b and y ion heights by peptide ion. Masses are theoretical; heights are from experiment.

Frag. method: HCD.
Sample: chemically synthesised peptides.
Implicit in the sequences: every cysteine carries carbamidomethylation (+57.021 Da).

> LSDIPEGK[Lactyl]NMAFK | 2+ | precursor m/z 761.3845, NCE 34
147.113	16	y1
201.123	74	b2
294.181	5	y2
316.150	71	b3
365.218	5	y3
429.234	3	b4
496.259	3	y4
547.271	22	y9²⁺
603.813	2	y10²⁺
610.302	9	y5
810.418	2	y6
867.439	22	y7
996.482	11	y8
1093.535	100	y9
1206.619	4	y10
1321.646	3	y11
1408.678	2	y12

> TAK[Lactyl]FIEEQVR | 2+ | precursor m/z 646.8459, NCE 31
173.092	30	b2
175.119	60	y1
274.187	8	y2
317.184	12	b5²⁺
373.208	59	b3
402.246	9	y3
520.277	9	b4
560.803	4	y8²⁺
633.361	6	b5
660.331	45	y5
762.403	77	b6
773.415	75	y6
891.446	1	b7
920.484	100	y7
1120.600	28	y8

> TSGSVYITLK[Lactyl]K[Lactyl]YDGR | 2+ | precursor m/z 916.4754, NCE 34
175.119	30	y1
189.087	25	b2
232.140	93	y2
246.108	9	b3
333.140	26	b4
347.167	29	y3
432.209	13	b5
510.231	23	y4
595.272	6	b6
708.356	4	b7
710.347	42	y5
910.463	44	y6
1023.547	30	y7
1122.604	64	b10
1124.595	100	y8
1237.679	43	y9
1400.742	40	y10
1499.810	6	y11

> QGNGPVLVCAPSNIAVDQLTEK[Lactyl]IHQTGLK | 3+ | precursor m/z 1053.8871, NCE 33
147.113	20	y1
186.087	16	b2
260.197	10	y2
300.130	15	b3
317.218	26	y3
357.152	15	b4
418.266	43	y4
498.795	8	y8²⁺
546.325	38	y5
553.273	13	b6
563.317	9	y9²⁺
666.357	18	b7
683.383	100	y6
765.425	18	b8
791.925	6	y13²⁺
796.468	41	y7
841.460	7	y14²⁺
876.978	6	y15²⁺
996.584	32	y8
1082.584	39	y19²⁺
1118.103	11	y20²⁺
1125.626	32	y9
1226.674	73	y10
1339.758	30	y11
1467.817	25	y12
1582.844	49	y13
1681.912	26	y14
1752.949	32	y15
1866.033	6	y16